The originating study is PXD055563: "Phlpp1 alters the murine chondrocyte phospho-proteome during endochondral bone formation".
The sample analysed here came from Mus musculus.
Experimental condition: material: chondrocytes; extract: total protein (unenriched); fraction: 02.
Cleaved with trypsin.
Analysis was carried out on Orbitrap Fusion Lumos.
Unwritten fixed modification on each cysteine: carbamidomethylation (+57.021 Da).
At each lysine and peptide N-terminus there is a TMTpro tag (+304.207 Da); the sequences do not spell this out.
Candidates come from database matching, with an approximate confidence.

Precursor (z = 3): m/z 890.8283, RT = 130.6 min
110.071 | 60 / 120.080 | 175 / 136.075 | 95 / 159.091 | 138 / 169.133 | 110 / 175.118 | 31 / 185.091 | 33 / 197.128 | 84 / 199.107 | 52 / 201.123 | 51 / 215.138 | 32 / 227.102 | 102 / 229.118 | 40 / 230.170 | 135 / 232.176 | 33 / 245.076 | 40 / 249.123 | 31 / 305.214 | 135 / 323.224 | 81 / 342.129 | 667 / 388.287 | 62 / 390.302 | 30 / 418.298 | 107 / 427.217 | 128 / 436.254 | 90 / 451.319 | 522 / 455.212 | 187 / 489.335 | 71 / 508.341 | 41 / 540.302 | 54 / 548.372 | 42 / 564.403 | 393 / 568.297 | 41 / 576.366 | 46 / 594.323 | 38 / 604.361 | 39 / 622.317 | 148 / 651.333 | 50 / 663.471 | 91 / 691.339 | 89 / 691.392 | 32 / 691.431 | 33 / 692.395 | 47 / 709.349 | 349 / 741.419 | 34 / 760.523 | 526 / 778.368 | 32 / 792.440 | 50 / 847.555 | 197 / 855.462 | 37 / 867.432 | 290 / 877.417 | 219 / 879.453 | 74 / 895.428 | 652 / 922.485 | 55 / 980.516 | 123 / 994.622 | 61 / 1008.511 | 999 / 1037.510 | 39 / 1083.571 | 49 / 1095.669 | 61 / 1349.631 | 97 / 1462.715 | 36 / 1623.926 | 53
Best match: MGESWIPEDLLTFSPVLK
Confidence in the match: 0.99
Modifications: only the fixed ones | Calculated mass: 2669.4636 Da | Bond coverage: 14 of 17 | Source protein: Heme A synthase COX15 (Cox15, Q8BJ03) | Protein's organism: Mus musculus | Order not shown by the fragments: G2-E3, P7-D9
Ions assigned:
110.071 | 60 "?" / 120.080 | 175 "imm F" / 136.075 | 95 "?" / 159.091 | 138 "imm W" / 169.133 | 110 "int. PV-CO" / 175.118 | 31 "?" / 185.091 | 33 "int. SP" / 197.128 | 84 "int. PV" / 199.107 | 52 "int. PE-CO" / 201.123 | 51 "int. DL-CO" / 215.138 | 32 "int. LT" / 227.102 | 102 "int. PE" / 229.118 | 40 "int. DL" / 230.170 | 135 "?" / 232.176 | 33 "?" / 245.076 | 40 "int. ED" / 249.123 | 31 "int. TF" / 305.214 | 135 "intact tag" / 323.224 | 81 "?" / 342.129 | 667 "int. PED" / 388.287 | 62 "?" / 390.302 | 30 "?" / 418.298 | 107 "?" / 427.217 | 128 "?" / 436.254 | 90 "b1" / 451.319 | 522 "y1" / 455.212 | 187 "int. IPED" / 489.335 | 71 "?" / 508.341 | 41 "?" / 540.302 | 54 "?" / 548.372 | 42 "?" / 564.403 | 393 "y2" / 568.297 | 41 "int. PEDLL" / 576.366 | 46 "?" / 594.323 | 38 "a3" / 604.361 | 39 "?" / 622.317 | 148 "b3" / 651.333 | 50 "?" / 663.471 | 91 "y3" / 691.339 | 89 "b4-H2O" / 691.392 | 32 "?" / 691.431 | 33 "?" / 692.395 | 47 "?" / 709.349 | 349 "b4" / 741.419 | 34 "?" / 760.523 | 526 "y4" / 778.368 | 32 "?" / 792.440 | 50 "?" / 847.555 | 197 "y5" / 855.462 | 37 "?" / 867.432 | 290 "a5" / 877.417 | 219 "b5-H2O" / 879.453 | 74 "?" / 895.428 | 652 "b5" / 922.485 | 55 "?" / 980.516 | 123 "a6" / 994.622 | 61 "y6" / 1008.511 | 999 "b6" / 1037.510 | 39 "?" / 1083.571 | 49 "?" / 1095.669 | 61 "y7" / 1349.631 | 97 "b9" / 1462.715 | 36 "b10" / 1623.926 | 53 "?"